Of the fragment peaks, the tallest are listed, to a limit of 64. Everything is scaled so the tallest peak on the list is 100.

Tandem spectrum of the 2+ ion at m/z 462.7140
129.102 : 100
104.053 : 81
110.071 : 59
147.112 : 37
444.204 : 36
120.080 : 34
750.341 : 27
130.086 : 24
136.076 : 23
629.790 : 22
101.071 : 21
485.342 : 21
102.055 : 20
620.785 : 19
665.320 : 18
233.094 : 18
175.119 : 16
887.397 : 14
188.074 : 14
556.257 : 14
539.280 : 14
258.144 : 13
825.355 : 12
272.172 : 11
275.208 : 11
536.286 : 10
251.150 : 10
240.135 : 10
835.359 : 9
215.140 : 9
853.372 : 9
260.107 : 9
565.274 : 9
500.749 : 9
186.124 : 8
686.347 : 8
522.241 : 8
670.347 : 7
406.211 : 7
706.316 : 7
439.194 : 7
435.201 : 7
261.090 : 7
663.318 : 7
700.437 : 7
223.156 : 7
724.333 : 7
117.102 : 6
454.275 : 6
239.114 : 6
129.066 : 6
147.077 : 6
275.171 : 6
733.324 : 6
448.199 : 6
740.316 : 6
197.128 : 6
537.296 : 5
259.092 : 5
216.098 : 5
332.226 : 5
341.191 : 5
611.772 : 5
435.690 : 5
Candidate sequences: {"VC(cam)ETYPR": "90%"}
PTMs: carbamidomethylation on C2
Calculated monoisotopic mass: 923.4171 Da
Mass error: -3.9 ppm
Intensity explained: 13%
Bonds covered: 5 of 6
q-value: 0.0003
Measured neutral mass: 923.413 Da
Order taken from the database: T4-Y5
Explained peaks: imm(E) at 102.055, imm(Y) at 136.076, y1 at 175.119, b2 at 260.107, y2 at 272.172, y4 at 536.286, y5 at 665.320, y6 at 825.355
Likely also present: KPSPEFSQPLKK (3+), giving y1 at 147.112, y2 at 275.208, y4 at 485.342, b5 at 539.280, b6 at 686.347, y6 at 700.437

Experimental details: This sample is of Cricetulus griseus origin. The proteins were cleaved with trypsin. Instrument = Orbitrap Eclipse; fragmentation = HCD.